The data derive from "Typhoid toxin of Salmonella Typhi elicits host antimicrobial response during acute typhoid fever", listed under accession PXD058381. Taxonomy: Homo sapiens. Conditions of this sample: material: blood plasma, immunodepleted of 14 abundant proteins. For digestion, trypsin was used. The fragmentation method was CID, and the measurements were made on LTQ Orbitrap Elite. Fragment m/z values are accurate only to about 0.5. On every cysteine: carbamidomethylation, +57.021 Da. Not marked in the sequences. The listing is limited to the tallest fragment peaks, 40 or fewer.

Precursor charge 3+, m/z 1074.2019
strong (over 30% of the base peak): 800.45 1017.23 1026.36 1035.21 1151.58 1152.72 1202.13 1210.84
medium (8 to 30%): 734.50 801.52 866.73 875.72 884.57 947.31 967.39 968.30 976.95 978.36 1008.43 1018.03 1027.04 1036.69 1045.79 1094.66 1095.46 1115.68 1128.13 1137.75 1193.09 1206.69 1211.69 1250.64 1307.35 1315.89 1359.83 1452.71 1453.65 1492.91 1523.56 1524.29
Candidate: HQGTITVNEEGTQATTVTTVGFM[Oxidation]PLSTQVR at M+1 - 85%; none of these - 15%
Modified residues: oxidation on M23 | Elemental formula: C136H223N39O49S | Theoretical neutral mass: 3218.5878 Da | Bonds covered: 7 of 29 | Source protein: Heparin cofactor 2 (SERPIND1, P05546) | Location: 439-468 | Taxon: Homo sapiens | Neutral mass: 3219.584 Da (M+1 peak) | Order not shown by the fragments: H1-V17, F22-M23, P24-L25, S26-V29
Ions assigned:
y7: 800.45
y9: 1094.66
y10: 1151.58
y11: 1250.64
y13: 1452.71
b17 2+: 884.57
b20 2+: 1035.21
b23 2+: 1210.84
b25 2+: 1315.89
b29 2+: 1523.56
b22-H2O 2+: 1128.13
y7 13C: 801.52
y9 13C: 1095.46
y10 13C: 1152.72
y13 13C: 1453.65